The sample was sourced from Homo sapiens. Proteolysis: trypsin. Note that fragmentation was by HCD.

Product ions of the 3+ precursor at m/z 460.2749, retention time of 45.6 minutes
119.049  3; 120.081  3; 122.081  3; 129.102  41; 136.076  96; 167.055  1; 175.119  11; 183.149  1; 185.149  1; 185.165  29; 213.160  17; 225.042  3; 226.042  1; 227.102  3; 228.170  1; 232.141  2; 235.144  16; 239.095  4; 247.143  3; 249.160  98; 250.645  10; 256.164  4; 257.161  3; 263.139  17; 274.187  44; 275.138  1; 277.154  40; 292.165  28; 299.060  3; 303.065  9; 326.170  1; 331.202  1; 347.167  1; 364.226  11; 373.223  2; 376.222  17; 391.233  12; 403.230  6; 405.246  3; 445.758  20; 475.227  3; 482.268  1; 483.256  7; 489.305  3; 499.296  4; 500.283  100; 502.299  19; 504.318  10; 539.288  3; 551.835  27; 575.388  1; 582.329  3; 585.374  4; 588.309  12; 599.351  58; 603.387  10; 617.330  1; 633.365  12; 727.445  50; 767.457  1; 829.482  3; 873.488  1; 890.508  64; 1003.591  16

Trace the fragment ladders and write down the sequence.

Charge 3+ and m/z 460.2749 put the neutral mass of the precursor at 1377.803 Da.

y ladder, starting at 19.018 for water plus a proton, read from the C-terminus:
y1 175.119: +156.101 = R
y2 274.187: +99.068 = V
y3 403.230: +129.043 = a mass that would fit E
y4 500.283: +97.053 = P
y5 599.351: +99.068 = V
y6 727.445: +128.094 = K
y7 890.508: +163.063 = Y
y8 1003.591: +113.083 = L/I
From the last y ion to the intact peptide (MH+): 375.22 = unidentified residues

Start at 1.007 (a proton) and follow the b series from the N-terminus:
b2 277.154: +276.147 = tentatively L/I + Y, order unknown
b3 376.222: +99.068 = V
b4 489.305: +113.083 = L/I

Sequence with mass gaps: [276.147]VLYKVP[129.043]VR. Read L as L or I.

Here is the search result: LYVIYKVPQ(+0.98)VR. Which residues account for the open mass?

- LY: calculated 276.147, observed 276.147
- Q(+0.98): calculated 129.043, observed 129.043
The whole peptide comes to 1377.802 Da, against 1377.803 measured.

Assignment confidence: very strong
Interpreted peaks: {"136.076": "immonium Y", "175.119": "y1", "185.165": "int VI-CO", "213.160": "int VI", "227.102": "int PQ(+0.98)", "228.170": "int KV", "235.144": "int YV-CO", "249.160": "a2", "250.645": "y4 2+", "257.161": "y2-NH3", "263.139": "int YV", "274.187": "y2", "277.154": "b2", "292.165": "int YK", "326.170": "int VPQ(+0.98)", "364.226": "y6 2+", "376.222": "b3", "391.233": "int YKV", "403.230": "y3", "405.246": "int IYK", "445.758": "y7 2+", "482.268": "y4-H2O", "483.256": "y4-NH3", "489.305": "b4", "500.283": "y4", "502.299": "y8 2+", "504.318": "int VIYK", "539.288": "int YVIY", "551.835": "y9 2+", "582.329": "y5-NH3", "599.351": "y5", "633.365": "y10 2+", "727.445": "y6", "873.488": "y7-NH3", "890.508": "y7", "1003.591": "y8"}